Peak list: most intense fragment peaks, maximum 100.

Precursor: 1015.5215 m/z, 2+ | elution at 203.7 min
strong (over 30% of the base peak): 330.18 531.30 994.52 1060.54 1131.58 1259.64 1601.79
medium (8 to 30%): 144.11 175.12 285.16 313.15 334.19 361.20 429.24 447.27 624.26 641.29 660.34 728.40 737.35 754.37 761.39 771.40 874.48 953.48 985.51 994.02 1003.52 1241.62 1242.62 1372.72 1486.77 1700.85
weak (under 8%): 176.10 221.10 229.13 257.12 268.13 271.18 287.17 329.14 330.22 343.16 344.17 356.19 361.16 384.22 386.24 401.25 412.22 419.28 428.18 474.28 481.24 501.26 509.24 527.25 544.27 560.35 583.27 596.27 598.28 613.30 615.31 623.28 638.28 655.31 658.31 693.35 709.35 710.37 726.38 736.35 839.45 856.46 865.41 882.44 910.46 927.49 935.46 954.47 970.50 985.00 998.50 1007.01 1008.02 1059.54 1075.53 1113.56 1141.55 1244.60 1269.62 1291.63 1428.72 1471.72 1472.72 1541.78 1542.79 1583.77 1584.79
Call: [Carbamyl]-TGKVDNIQAGELTEGIWR
Match confidence: 0.99
Lower-ranked matches: none
Monoisotopic mass: 2029.0229 Da; Precursor error: +2.7 ppm; Matched intensity: 69%; Measured neutral mass: 2029.028 Da; Stretches of unproven order: T1-K3
Fragment matches:
ion	m/z
y(1)	175.12
int. QAG	257.12
b(3)-NH3	313.15
int. VDN	329.14
b(3)	330.18
int. DNI	343.16
y(2)-NH3	344.17
int. NIQ	356.19
y(2)	361.20
b(4)-NH3	412.22
b(4)	429.24
y(3)	474.28
b(5)-NH3	527.25
y(4)	531.30
b(5)	544.27
b(6)-NH3	641.29
b(6)	658.31
y(5)	660.34
b(7)-NH3	754.37
y(6)	761.39
b(7)	771.40
y(7)-H2O	856.46
y(7)	874.48
b(8)-NH3	882.44
b(9)-NH3	953.48
b(9)	970.50
y(8)-H2O	985.51
y(8)	1003.52
parent-NH3++	1007.01
y(9)	1060.54
y(10)-H2O	1113.56
y(10)	1131.58
y(11)-H2O	1241.62
y(11)-NH3	1242.62
y(11)	1259.64
y(12)	1372.72
y(13)	1486.77
y(14)-H2O	1583.77
y(14)	1601.79
y(15)	1700.85

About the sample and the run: The sample is from Homo sapiens. Conditions of this sample: strain: LoVo. Enzyme: trypsin. Peptides were fragmented with HCD.